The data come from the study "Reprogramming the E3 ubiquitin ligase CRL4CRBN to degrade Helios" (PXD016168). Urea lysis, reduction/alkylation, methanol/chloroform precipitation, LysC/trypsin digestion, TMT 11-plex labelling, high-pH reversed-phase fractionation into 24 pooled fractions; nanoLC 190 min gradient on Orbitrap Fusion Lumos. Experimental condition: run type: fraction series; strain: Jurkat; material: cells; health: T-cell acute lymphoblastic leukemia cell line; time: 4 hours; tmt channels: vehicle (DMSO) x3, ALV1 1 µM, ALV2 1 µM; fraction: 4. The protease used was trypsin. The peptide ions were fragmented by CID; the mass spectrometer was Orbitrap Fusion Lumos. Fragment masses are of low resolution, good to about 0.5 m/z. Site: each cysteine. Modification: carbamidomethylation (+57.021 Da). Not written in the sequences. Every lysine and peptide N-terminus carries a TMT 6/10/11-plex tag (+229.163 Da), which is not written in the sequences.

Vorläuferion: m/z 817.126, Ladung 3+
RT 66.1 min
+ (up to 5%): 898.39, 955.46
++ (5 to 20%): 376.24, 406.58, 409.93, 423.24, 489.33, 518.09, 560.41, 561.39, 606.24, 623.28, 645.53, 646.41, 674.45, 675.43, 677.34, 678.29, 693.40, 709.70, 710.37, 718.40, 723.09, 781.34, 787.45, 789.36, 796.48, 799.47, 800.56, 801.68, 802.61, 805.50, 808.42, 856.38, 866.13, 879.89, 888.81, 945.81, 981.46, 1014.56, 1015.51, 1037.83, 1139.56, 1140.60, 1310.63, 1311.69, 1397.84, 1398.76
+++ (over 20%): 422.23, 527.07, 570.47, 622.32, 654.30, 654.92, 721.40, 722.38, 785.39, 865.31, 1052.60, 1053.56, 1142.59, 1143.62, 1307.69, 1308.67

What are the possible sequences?
TYQVPPVQPASPGSHNALK (0.99)

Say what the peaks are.
y1 (376.24), y2 (489.33), y3 (560.41), y4 (674.45), y7 (955.46), y8 (1052.60), y8²⁺ (527.07), y9 (1139.56), y9²⁺ (570.47), y11 (1307.69), y11²⁺ (654.30), y12²⁺ (718.40), y15²⁺ (865.31), b3 (622.32), b4 (721.40), b5²⁺ (409.93), b7 (1014.56), b8 (1142.59), b10 (1310.63), b11 (1397.84), b16²⁺ (945.81), b17²⁺ (981.46), b18²⁺ (1037.83), y9-H2O²⁺ (561.39), y11-H2O²⁺ (645.53), a4 (693.40), b3 M+1 (623.28), y4 M+1 (675.43), b4 M+1 (722.38), b8 M+1 (1143.62)

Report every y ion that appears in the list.
y1, y2, y3, y4, y7, y8, y9, y11, y12 and y15.

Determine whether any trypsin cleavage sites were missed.
Missed sites: 0.

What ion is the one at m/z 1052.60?
m/z 1052.60, ion y8, the last 8 residues (PGSHNALK), charge 1+.

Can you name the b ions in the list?
b3, b4, b5, b7, b8, b10, b11, b16, b17 and b18.